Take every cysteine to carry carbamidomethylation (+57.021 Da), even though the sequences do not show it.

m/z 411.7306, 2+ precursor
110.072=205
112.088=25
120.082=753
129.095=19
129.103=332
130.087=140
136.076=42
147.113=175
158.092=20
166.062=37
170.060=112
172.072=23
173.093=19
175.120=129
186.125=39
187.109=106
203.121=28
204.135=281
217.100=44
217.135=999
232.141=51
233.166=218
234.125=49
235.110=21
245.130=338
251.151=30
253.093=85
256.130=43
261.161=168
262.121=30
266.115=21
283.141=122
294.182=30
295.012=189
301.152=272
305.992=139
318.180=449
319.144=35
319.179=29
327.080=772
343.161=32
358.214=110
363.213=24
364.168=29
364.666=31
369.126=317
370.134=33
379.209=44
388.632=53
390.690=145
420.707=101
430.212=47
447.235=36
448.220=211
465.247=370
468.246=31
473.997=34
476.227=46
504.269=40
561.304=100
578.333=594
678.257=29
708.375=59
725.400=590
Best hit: PFLFNGK (more likely than not); PFIFNGK (less likely)
Observed mass: 821.447 Da
Fragment assignments, assuming the first: {"y1": 147.113, "y2": 204.135, "y3": 318.180, "y4": 465.247, "y5": 578.333, "y6": 725.400, "b2": 245.130, "b3": 358.214, "y1-H2O": 129.103, "y1-NH3": 130.087, "y2-H2O": 186.125, "y2-NH3": 187.109, "y3-NH3": 301.152, "y4-H2O": 447.235, "y4-NH3": 448.220, "y5-NH3": 561.304, "y6-NH3": 708.375, "a2": 217.135, "int(NG)": 172.072, "int(FL-CO)": 233.166, "int(FN-CO)": 234.125, "int(FL)": 261.161, "int(FN)": 262.121, "int(FNG)": 319.144, "imm. F": 120.082}

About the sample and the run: The origin of the sample is Homo sapiens. The peptide ions were fragmented by HCD.